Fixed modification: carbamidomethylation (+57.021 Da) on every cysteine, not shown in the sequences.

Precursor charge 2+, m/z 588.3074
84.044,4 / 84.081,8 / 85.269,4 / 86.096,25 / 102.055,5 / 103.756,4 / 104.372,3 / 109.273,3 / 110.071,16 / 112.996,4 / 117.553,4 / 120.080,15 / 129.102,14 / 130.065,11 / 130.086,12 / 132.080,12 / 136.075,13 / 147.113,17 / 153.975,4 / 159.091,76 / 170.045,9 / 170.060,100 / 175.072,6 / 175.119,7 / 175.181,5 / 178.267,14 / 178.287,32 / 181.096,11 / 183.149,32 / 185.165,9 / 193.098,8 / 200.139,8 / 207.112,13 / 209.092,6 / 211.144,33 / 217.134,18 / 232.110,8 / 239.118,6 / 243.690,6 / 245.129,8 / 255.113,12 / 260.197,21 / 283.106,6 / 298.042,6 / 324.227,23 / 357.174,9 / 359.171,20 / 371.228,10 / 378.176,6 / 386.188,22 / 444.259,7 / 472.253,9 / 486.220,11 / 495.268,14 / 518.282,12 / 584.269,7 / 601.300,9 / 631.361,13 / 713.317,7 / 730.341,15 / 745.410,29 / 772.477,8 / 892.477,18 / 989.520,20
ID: WPFNLEEIK, 99%
Chemical formula: C57H82N12O15
Monoisotopic mass: 1174.6023 Da
Observed mass: 1174.600 Da
Order taken from the database: none
What each peak is: 84.044 = imm(E-H2O), 84.081 = imm(K-NH3), 86.096 = imm(L/I), 102.055 = imm(E), 120.080 = imm(F), 129.102 = y_1-H2O, 130.086 = y_1-NH3, 147.113 = y_1, 159.091 = imm(W), 260.197 = y_2, 357.174 = internal NLE, 359.171 = internal PFN, 371.228 = y_3-H2O, 472.253 = internal PFNL, 486.220 = internal NLEE, 495.268 = y_8^2+, 518.282 = y_4, 601.300 = internal PFNLE, 631.361 = y_5, 730.341 = internal PFNLEE, 745.410 = y_6, 892.477 = y_7

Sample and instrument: The sample originates from Homo sapiens. Recorded for this sample: material: conditioned medium; strain: follower subpopulation. Digestion protease: trypsin. Acquisition details: instrument Thermo Orbitrap Fusion Lumos Tribrid, fragmentation HCD.